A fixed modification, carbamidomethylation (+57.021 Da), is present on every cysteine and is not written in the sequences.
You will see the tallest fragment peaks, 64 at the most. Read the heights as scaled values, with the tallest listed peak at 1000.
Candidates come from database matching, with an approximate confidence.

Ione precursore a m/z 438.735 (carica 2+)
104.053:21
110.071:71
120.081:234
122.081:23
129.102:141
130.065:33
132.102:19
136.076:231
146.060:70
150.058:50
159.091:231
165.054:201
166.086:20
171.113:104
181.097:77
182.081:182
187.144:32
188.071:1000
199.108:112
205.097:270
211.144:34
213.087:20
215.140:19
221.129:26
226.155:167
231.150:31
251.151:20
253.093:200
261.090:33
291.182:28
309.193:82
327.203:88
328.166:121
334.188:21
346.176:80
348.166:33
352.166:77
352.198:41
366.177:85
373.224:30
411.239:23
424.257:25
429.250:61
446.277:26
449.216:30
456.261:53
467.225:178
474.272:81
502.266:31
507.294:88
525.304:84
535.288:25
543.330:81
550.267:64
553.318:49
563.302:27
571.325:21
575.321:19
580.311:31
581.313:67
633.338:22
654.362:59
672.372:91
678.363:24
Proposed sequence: TPKPTFW
Match confidence: confident, 99%
Alternatives: none
Chemical formula: C44H61N9O10
Share of listed intensity explained: 36%
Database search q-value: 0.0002
Protein's organism: Caenorhabditis elegans
Cleavage: one end was not made by the enzyme
Ion assignments: 205.097 y1 | 120.081 imm F | 159.091 imm W | 328.166 internal PTF-H2O | 199.108 b2 | 171.113 a2 | 672.372 b6 | 327.203 b3 | 507.294 b5-H2O | 525.304 b5 | 309.193 b3-H2O | 474.272 internal KPTF | 346.176 internal PTF | 352.166 y2 | 181.097 b2-H2O | 550.267 y4 | 654.362 b6-H2O | 424.257 b4 | 678.363 y5 | 571.325 internal PKPTF

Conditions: The material is from Caenorhabditis elegans. Sample details: strain: syp-4::ha(ie29); gfp::cosa-1(meIs8); genotype: HA-tagged SYP-4, GFP-tagged COSA-1; material: meiotic nuclei from germline; time: young adult (48 hours after L1); medium: peptone-enriched nematode growth medium with E. coli OP50; treatment: bait: anti-HA antibody (SYP-4::HA); extract: anti-HA immunoprecipitation, in-gel digestion. The digestion used chymotrypsin.